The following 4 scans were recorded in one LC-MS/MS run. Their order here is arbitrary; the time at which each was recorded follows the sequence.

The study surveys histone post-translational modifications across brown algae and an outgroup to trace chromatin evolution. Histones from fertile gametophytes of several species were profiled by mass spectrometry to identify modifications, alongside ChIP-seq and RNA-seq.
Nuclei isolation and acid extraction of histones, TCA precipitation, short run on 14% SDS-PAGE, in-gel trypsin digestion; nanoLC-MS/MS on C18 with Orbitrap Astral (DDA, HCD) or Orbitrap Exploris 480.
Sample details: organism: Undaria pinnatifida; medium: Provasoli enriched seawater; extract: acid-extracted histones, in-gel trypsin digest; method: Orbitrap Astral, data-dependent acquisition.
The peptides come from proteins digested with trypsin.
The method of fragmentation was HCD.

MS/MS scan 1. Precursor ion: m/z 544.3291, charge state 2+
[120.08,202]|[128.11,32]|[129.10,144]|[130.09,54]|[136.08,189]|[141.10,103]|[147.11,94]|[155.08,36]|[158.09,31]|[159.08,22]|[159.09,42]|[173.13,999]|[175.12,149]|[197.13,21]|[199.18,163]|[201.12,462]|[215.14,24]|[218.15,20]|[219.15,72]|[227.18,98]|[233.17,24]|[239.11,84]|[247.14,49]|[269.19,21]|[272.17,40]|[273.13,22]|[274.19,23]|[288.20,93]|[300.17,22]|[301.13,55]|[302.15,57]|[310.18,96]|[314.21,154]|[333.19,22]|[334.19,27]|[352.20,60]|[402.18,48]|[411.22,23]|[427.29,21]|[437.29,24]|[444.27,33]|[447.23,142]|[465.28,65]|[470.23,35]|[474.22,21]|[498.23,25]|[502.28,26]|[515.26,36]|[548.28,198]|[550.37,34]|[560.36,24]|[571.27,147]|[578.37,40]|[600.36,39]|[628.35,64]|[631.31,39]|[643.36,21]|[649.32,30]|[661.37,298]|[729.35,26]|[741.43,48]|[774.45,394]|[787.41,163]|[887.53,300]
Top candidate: SIILITHYK
Estimated confidence: high
Also possible: nothing close
Fragment assignments: a2 173.13, b2 201.12, y6 774.45, y7 887.53, y5 661.37, y4 548.28, imm(Y) 136.08, internal II-CO 199.18, b3 314.21, y1-H2O 129.10, y3 447.23, internal II 227.18, y2 310.18, y1 147.11, internal TH 239.11, internal LITH 465.28, internal ITH 352.20, internal HY 301.13, y1-NH3 130.09, internal THY 402.18, internal ITHY 515.26, y7^2 444.27, internal ITH-H2O 334.19, internal IT 215.14, internal HY-CO 273.13, b4 427.29, internal IT-H2O 197.13, y5-H2O 643.36
Retention time: 39.3 min

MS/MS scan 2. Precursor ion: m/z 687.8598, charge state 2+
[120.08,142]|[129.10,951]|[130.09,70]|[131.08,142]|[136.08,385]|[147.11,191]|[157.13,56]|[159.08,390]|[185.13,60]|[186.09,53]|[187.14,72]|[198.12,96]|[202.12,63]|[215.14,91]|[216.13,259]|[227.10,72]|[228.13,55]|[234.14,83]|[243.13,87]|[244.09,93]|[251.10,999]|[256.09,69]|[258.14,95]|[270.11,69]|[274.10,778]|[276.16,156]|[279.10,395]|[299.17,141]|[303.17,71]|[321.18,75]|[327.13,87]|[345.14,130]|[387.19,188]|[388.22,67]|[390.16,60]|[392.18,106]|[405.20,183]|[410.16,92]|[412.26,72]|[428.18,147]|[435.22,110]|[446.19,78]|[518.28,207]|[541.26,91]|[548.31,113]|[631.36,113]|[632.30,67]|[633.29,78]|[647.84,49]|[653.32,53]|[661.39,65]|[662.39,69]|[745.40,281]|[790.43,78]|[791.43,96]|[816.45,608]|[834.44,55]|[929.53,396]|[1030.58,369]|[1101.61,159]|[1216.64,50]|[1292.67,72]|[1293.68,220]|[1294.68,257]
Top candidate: TGDATLANLLEEK
Estimated confidence: high
Also possible: nothing close
Fragment assignments: y1-H2O 129.10, b3 274.10, y7 816.45, y8 929.53, b2 159.08, y9 1030.58, y6 745.40, y4 518.28, y1 147.11, y3-H2O 387.19, y3 405.20, y10 1101.61, y2 276.16, b5-H2O 428.18, a2 131.08, internal LAN 299.17, b4 345.14, y5 631.36, y2-H2O 258.14, internal GDA 244.09, internal TL 215.14, b6-H2O 541.26, b4-H2O 327.13, internal LE 243.13, b5 446.19, internal LANL 412.26, internal TL-CO 187.14, y1-NH3 130.09, b3-H2O 256.09, internal LA 185.13, internal LA-CO 157.13, internal NL 228.13, internal AN 186.09, y11 1216.64
Retention time: 64.7 min

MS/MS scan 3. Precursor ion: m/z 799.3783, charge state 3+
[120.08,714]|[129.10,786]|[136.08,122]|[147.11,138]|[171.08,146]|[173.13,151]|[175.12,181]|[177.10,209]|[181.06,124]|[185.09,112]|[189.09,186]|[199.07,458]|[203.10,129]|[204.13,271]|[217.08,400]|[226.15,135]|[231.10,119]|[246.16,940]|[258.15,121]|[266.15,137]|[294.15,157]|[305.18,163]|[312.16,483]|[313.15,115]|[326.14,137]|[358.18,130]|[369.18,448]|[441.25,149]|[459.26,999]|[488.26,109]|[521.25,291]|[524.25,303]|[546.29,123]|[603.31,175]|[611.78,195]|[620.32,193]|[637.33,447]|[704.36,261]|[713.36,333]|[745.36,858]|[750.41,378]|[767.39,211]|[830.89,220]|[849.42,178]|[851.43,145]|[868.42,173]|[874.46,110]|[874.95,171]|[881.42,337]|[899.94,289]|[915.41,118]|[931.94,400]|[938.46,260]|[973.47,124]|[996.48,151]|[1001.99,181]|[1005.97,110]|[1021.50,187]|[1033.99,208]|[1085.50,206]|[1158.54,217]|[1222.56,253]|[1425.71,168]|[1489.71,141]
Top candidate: ESLGFTTGNPGLHM(ox)SFTGSPGTGK
Estimated confidence: high
Also possible: nothing close
Fragment assignments: y5 459.26, y15^2 745.36, y1-H2O 129.10, imm(F) 120.08, b3-H2O 312.16, b2-H2O 199.07, b4-H2O 369.18, b2 217.08, y19^2 931.94, y18^2 881.42, y15-CH4SO^2 713.36, y19-CH4SO^2 899.94, y2 204.13, y8 704.36, y10 938.46, y12 1222.56, y17^2 830.89, y21^2 1033.99, y11 1085.50, y12^2 611.78, y11-CH4SO 1021.50, a2 189.09, y21-CH4SO^2 1001.99, y18-CH4SO^2 849.42, y7 603.31, y15-CH4SO 1425.71, y3 305.18, y20-H2O^2 996.48, y5-H2O 441.25, y9 851.43, y15 1489.71, y1 147.11, internal TT 203.10, y6 546.29, internal SLG 258.15, internal PGTG 313.15, internal SP 185.09
Retention time: 52.2 min

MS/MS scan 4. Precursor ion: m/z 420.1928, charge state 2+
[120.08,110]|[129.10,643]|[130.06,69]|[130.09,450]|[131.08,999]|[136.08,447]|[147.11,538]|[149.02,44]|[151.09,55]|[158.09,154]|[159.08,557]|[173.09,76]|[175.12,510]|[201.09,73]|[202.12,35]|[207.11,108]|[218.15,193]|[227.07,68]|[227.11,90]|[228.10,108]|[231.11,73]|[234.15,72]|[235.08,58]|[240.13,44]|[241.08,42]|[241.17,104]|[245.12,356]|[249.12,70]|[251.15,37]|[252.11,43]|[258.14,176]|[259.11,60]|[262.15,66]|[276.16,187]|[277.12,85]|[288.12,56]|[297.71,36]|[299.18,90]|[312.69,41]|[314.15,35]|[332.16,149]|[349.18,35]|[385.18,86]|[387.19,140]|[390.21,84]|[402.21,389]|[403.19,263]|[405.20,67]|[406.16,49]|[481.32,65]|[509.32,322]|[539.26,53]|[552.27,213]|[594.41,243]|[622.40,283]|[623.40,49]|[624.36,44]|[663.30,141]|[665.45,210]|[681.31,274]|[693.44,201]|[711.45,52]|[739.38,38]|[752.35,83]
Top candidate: SAEFEEK
Estimated confidence: high
Also possible: nothing close
Fragment assignments: a2 131.08, y1-H2O 129.10, b2 159.08, y1 147.11, y1-NH3 130.09, y5 681.31, y4 552.27, y2 276.16, y2-H2O 258.14, y5-H2O^2 332.16, y5-H2O 663.30, y3-H2O 387.19, imm(F) 120.08, y6 752.35, y3 405.20, b3 288.12, internal EFE 406.16
Retention time: 19.4 min